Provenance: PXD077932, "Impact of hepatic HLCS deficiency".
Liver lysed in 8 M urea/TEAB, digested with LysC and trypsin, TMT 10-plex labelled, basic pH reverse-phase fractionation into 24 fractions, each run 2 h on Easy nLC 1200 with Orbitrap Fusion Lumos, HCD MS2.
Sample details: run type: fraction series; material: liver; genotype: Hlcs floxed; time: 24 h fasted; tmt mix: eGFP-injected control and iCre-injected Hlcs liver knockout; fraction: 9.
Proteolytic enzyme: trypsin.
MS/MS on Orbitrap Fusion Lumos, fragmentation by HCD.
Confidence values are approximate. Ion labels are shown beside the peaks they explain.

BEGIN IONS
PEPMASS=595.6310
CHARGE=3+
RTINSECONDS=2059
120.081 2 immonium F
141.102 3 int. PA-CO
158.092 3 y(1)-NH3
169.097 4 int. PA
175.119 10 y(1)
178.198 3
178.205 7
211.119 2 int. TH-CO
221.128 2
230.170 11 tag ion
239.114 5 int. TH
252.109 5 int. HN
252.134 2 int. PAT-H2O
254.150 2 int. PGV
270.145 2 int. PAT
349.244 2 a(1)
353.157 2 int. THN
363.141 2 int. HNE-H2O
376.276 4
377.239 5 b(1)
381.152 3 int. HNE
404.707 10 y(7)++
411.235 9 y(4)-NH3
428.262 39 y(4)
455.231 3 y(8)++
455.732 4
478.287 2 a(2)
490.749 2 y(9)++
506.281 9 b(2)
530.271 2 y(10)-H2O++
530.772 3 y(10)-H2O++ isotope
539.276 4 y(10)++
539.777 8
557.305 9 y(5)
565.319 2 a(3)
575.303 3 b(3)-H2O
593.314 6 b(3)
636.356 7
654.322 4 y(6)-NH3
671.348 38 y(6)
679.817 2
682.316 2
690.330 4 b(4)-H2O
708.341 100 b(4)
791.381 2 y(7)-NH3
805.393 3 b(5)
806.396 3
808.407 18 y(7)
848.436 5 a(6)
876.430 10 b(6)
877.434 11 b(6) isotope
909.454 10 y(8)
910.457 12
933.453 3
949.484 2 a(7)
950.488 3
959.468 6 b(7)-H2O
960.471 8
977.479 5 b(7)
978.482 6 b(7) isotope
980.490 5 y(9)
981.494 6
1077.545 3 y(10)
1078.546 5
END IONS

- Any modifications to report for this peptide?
  Modified: yes (a TMT 6/10/11-plex tag on the N-terminus).

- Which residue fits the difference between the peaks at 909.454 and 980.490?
  Difference 71.036, in line with alanine (A) (residue mass 71.037).

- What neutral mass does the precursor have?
  Neutral mass: 1783.871 Da; formula: (m/z − 1.00728) × 3.

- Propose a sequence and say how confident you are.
  [+229.1629]-FESDPATHNEPGVR, high, 99%

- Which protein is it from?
  Septin-11 (Septin11, Q8C1B7), residues 66 to 79.

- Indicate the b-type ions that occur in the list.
  b1, b2, b3, b4, b5, b6 and b7.